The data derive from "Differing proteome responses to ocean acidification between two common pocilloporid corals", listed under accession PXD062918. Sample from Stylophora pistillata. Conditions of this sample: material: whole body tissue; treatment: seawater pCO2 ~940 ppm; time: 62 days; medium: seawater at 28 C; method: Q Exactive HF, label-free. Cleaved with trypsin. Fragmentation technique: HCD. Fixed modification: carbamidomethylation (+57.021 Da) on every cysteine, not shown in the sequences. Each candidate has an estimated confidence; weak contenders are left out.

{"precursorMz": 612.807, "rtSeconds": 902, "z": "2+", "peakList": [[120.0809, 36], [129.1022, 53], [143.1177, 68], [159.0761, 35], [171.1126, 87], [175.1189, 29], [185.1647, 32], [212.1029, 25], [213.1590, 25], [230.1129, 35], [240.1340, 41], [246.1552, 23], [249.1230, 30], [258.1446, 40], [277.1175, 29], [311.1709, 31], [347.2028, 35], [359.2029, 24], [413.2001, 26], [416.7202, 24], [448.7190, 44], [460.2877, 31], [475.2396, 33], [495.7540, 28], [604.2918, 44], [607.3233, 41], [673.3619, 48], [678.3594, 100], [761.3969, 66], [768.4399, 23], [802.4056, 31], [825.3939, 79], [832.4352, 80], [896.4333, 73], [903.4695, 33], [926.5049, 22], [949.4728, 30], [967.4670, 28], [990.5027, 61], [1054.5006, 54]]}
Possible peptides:
  VASAAM[Oxidation]AM[Oxidation]LTAR 0.99
Modifications: oxidation on M6 and oxidation on M8
Explained intensity: 74%
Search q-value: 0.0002
Source protein: 60 kDa SS-A/Ro ribonucleoprotein (trove2, A0A2B4SLG4)
Location: 406-417
Residues the ladder does not order: V1-A2
What each peak is:
175.1189  y(1)+
246.1552  y(2)+
347.2028  y(3)+
460.2877  y(4)+
607.3233  y(5)+
678.3594  y(6)+
825.3939  y(7)+
413.2001  y(7)++
896.4333  y(8)+
448.7190  y(8)++
967.4670  y(9)+
1054.5006  y(10)+
171.1126  b(2)+
258.1446  b(3)+
761.3969  y(7)-CH4SO+
832.4352  y(8)-CH4SO+
416.7202  y(8)-CH4SO++
903.4695  y(9)-CH4SO+
990.5027  y(10)-CH4SO+
240.1340  b(3)-H2O+
311.1709  b(4)-H2O+
143.1177  a(2)+
604.2918  precursor-NH3++
159.0761  internal AS
212.1029  internal ASA-H2O
230.1129  internal ASA